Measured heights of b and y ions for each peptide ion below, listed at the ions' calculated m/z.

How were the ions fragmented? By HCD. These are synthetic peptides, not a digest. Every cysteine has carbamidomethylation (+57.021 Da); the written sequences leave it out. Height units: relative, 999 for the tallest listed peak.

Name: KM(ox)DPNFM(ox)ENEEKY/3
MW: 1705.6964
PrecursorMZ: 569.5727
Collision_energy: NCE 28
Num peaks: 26
182.081 520 y1+
276.138 73 b2+
301.634 93 b5++
310.176 329 y2+
341.656 18 y5++
375.168 191 b6++
391.165 380 b3+
439.219 183 y3+
448.686 171 b7++
479.695 124 y7++
488.217 40 b4+
513.207 30 b8++
553.229 243 y8++
568.261 127 y4+
602.260 999 b5+
634.750 77 b10++
658.777 130 y10++
682.304 290 y5+
699.271 27 b11++
716.290 22 y11++
749.329 547 b6+
811.347 550 y6+
896.364 78 b7+
958.382 217 y7+
1025.407 27 b8+
1105.451 40 y8+

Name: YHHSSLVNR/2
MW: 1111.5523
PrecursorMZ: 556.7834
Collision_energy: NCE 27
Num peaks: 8
175.119 162 y1+
301.130 850 b2+
406.722 420 y7++
438.188 161 b3+
475.252 287 y8++
588.346 77 y5+
675.378 338 y6+
812.437 999 y7+

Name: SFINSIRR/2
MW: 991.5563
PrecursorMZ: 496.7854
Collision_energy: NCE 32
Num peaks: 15
175.119 999 y1+
235.108 919 b2+
266.172 22 y4++
323.193 142 y5++
331.220 27 y2+
348.192 138 b3+
379.735 482 y6++
444.304 30 y3+
453.269 221 y7++
462.235 19 b4+
531.336 130 y4+
549.267 34 b5+
645.379 478 y5+
758.463 230 y6+
818.452 466 b7+

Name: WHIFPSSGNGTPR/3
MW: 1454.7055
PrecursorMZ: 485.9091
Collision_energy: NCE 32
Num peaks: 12
175.119 497 y1+
272.172 711 y2+
324.146 642 b2+
373.219 115 y3+
430.241 659 y4+
437.230 733 b3+
544.284 407 y5+
584.298 999 b4+
601.305 447 y6+
688.337 371 y7+
768.383 69 b6+
775.369 129 y8+

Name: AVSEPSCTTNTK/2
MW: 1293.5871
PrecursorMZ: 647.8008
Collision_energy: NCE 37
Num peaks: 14
147.113 36 y1+
171.113 385 b2+
248.160 46 y2+
258.145 170 b3+
362.203 93 y3+
387.187 15 b4+
454.711 470 y8++
463.251 128 y4+
564.299 130 y5+
724.329 148 y6+
811.361 220 y7+
908.414 999 y8+
1037.457 39 y9+
1124.489 222 y10+